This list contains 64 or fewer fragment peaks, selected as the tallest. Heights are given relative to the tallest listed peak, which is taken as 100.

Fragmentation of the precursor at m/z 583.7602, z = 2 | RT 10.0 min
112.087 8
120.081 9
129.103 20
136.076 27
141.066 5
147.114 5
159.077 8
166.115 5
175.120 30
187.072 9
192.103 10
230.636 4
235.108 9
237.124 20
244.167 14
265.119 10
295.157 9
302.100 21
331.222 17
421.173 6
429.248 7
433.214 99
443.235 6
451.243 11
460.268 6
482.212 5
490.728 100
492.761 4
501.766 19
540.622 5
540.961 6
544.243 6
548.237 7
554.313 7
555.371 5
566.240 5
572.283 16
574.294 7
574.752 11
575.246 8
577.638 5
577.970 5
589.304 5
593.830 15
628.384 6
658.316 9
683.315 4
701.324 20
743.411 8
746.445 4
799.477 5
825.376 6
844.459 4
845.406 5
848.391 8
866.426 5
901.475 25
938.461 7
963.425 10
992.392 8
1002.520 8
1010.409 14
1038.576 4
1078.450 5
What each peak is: y1 175.120, y2 331.222, y3 460.268, y4 589.304, y4(2+) 295.157, y6(2+) 433.214, y7(2+) 490.728, y8(2+) 548.237, b2 187.072, b3 302.100, b8 992.392, y3-NH3 443.235, y4-NH3 572.283, y5-NH3 701.324, y6-NH3 848.391, y7-NH3 963.425, y7-NH3(2+) 482.212, y8-NH3 1078.450, a2 159.077, prec-H2O(2+) 574.752, prec-NH3(2+) 575.246, Imm-R-NH3 112.087, Imm-F 120.081
Interpretation: ADDFEEERR (99%)
Calculated monoisotopic mass: 1165.5000 Da; Precursor mass error: +5.0 ppm; Intensity explained: 55%; Backbone bonds with an ion: 7 of 8; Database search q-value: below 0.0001; Organism: Nitratidesulfovibrio vulgaris; Residues the ladder does not order: F4-E5

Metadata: Organisms in this study: Nitratidesulfovibrio vulgaris str. Hildenborough and Methanococcus maripaludis S2. Protease: trypsin. Tandem mass spectra were obtained on Orbitrap Exploris 480 by means of HCD fragmentation.